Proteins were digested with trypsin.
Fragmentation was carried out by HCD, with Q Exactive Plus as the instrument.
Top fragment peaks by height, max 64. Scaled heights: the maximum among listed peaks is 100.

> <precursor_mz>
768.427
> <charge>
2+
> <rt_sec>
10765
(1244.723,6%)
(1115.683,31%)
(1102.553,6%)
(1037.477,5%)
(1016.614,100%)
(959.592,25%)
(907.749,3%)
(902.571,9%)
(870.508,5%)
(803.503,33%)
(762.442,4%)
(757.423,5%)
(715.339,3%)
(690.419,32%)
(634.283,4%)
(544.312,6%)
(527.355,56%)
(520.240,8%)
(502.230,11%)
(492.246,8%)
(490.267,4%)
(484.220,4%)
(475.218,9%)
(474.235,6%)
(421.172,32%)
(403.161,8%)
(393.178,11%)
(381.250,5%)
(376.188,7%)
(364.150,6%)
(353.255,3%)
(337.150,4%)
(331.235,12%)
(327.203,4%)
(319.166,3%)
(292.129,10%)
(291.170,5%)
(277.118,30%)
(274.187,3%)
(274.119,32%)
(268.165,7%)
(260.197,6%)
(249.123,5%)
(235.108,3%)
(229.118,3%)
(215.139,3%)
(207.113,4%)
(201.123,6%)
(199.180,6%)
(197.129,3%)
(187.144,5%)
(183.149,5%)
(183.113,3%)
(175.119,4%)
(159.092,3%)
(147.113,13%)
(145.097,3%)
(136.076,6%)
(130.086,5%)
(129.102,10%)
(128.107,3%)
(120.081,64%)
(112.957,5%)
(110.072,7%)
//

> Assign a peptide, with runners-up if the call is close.
GSFEVGGVIYPVAIK, 99%

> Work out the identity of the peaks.
1016.61 y10
120.08 F immonium
527.36 y5
803.50 y7
690.42 y6
274.12 b3-H2O
421.17 b4
1115.68 y11
277.12 int(FE)
959.59 y9
147.11 y1
331.24 y3
502.23 b5-H2O
393.18 a4
292.13 b3
129.10 y1-H2O
902.57 y8
403.16 b4-H2O
492.25 a5
520.24 b5
376.19 int(FEV)
268.17 int(PVA)
1244.72 y12
136.08 Y immonium
201.12 int(EV-CO)
260.20 y2
364.15 int(SFE)
130.09 y1-NH3
381.25 int(PVAI)
249.12 int(FE-CO)
327.20 int(GGVI)
634.28 b7
207.11 int(SF-CO)
229.12 int(EV)
235.11 int(SF)
715.34 b8-H2O
197.13 int(PV)

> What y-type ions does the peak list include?
y1, y2, y3, y5, y6, y7, y8, y9, y10, y11 and y12.

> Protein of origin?
Glycerol-3-phosphate acyltransferase 4, isoform D (Gpat4, A0A0B4LGJ9), residues 423 to 437 (not unique: other genes encoding it, 1).

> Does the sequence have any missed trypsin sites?
Count: 0.